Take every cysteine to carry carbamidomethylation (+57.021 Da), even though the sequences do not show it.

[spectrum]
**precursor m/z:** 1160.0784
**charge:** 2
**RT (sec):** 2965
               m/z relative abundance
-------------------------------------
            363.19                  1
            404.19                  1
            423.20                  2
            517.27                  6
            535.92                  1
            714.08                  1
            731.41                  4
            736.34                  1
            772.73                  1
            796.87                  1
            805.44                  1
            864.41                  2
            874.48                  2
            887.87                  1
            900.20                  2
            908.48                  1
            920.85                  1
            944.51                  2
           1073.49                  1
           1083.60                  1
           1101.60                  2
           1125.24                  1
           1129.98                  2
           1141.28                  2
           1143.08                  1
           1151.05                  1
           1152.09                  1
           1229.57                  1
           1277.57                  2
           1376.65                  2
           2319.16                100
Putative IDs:
1. SLEQNYQQVEGVAAATILGDGR | 0.60
2. something unlisted | 0.40
Precursor neutral mass: 2318.142 Da
Interpreted peaks:
- precursor, 2319.16
- y5, 517.27
- y7, 731.41
- y10, 944.51
- y4, 404.19
- y12-NH3, 1083.60
- b9-NH3, 1073.49

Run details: The sample comes from Caulobacter vibrioides NA1000. Protease for the digest: trypsin. MS used: timsTOF Pro.